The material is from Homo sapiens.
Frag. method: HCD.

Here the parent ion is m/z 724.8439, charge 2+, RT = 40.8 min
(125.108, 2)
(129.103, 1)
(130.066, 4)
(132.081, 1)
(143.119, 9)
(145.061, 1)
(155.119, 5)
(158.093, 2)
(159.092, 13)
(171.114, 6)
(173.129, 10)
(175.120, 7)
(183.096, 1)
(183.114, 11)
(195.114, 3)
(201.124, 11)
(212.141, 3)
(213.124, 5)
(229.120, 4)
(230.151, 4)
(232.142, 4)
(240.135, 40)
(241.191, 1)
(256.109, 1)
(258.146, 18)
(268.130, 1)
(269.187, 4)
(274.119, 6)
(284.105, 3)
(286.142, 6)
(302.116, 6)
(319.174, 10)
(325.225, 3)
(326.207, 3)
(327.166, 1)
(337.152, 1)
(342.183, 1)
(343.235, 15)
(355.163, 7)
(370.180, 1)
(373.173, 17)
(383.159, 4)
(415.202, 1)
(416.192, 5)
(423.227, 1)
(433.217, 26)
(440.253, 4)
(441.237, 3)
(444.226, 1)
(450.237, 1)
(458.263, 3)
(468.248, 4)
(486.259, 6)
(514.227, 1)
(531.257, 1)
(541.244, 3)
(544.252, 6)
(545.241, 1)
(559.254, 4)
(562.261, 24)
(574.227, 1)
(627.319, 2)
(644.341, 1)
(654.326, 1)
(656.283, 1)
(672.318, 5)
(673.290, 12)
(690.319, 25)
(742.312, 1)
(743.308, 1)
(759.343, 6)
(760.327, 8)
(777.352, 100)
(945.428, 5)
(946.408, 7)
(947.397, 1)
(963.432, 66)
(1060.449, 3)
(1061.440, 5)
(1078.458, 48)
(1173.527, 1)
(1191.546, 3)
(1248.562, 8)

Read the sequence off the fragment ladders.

Precursor neutral mass is 1447.673 Da (m/z 724.8439, charge state 2+).

Reading the y ions from the C-terminus, with water plus a proton (19.018) as the start:
y1 175.120: +156.102 = R
y2 232.142: +57.022 = G
y3 319.174: +87.032 = S
y4 433.217: +114.043 = N
y5 562.261: +129.044 = E
y6 690.319: +128.058 = Q
y7 777.352: +87.033 = S
y8 963.432: +186.080 = W
y9 1078.458: +115.026 = D
y10 1191.546: +113.088 = L/I
y11 1248.562: +57.016 = G
From the end of the y ladder to the whole peptide (MH+): 200.12 = a mass that would fit L/I + S, or T + V

b ladder as read from the N-terminus, with a proton (1.007) as the base:
b2 201.124: +200.117 = a mass that would fit L/I + S, or T + V
b3 258.146: +57.022 = G
b5 486.259: +228.113 = a mass that would fit D + L/I, or E + V, or M + P

So far the sequence reads <200.117>GLDWSQENSGR, with masses in place of the unread parts. L is written for L/I.

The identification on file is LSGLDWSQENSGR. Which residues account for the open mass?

- LS: calculated 200.116, observed 200.117
The peptide's calculated mass is 1447.669 Da.

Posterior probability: 99%
Fragment matches:
175.120 y1
232.142 y2
319.174 y3
433.217 y4
562.261 y5
690.319 y6
777.352 y7
963.432 y8
1078.458 y9
1191.546 y10
1248.562 y11
201.124 b2
258.146 b3
486.259 b5
158.093 y1-NH3
415.202 y4-H2O
416.192 y4-NH3
544.252 y5-H2O
673.290 y6-NH3
337.152 y6-NH3 2+
759.343 y7-H2O
760.327 y7-NH3
945.428 y8-H2O
946.408 y8-NH3
1060.449 y9-H2O
1061.440 y9-NH3
1173.527 y10-H2O
183.114 b2-H2O
240.135 b3-H2O
468.248 b5-H2O
654.326 b6-H2O
173.129 a2
230.151 a3
458.263 a5
143.119 int. GL-CO
145.061 int. SG
171.114 int. GL
229.120 int. LD
256.109 int. WS-H2O
274.119 int. WS
286.142 int. GLD
302.116 int. DW
373.173 int. SGLD
159.092 W immonium